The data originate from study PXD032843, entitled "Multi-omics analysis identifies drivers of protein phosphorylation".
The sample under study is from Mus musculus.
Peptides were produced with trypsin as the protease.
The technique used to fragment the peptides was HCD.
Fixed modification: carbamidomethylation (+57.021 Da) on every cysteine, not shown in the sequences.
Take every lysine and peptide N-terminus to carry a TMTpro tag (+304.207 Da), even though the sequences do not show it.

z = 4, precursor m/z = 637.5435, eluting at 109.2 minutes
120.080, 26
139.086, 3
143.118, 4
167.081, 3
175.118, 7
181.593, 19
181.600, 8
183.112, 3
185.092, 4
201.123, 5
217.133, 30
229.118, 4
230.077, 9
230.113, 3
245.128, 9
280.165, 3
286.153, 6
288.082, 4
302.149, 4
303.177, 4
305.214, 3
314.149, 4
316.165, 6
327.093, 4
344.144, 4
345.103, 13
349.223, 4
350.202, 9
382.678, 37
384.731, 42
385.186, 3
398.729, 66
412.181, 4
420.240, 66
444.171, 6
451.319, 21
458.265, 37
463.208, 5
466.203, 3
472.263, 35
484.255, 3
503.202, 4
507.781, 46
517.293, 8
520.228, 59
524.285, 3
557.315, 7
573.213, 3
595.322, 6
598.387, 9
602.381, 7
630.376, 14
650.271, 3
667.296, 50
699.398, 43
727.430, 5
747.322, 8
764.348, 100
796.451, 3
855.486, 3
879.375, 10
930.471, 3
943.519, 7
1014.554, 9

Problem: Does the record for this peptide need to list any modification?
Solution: Yes, this peptide carries phosphorylation on S4.

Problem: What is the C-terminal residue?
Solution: Arginine [R].

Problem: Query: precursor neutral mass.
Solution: The neutral mass is 2546.145 Da, from (m/z − 1.00728) × 4.

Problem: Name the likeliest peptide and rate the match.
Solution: DPLS[Phospho]PFAVGGDDLDPFGCQR
Confidence: 99%

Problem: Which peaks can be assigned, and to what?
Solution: 764.348: y6; 420.240: b1; 520.228: y4; 667.296: y5; 699.398: b4-H3PO4; 382.678: y6++; 217.133: int PF-CO; 120.080: immonium F; 630.376: b3; 345.103: int GGDD; 879.375: y7; 1014.554: b7-H3PO4; 245.128: int PF; 230.077: int GGD; 517.293: b2; 747.322: y6-NH3; 175.118: y1; 602.381: a3; 943.519: b6-H3PO4; 316.165: int PFA; 286.153: y2-NH3; 201.123: int DL-CO; 463.208: y3; 288.082: int GDD; 503.202: y4-NH3; 303.177: y2; 229.118: int DL; 302.149: int PFG; 344.144: int DDL; 650.271: y5-NH3; 305.214: cleaved tag; 796.451: b5-H3PO4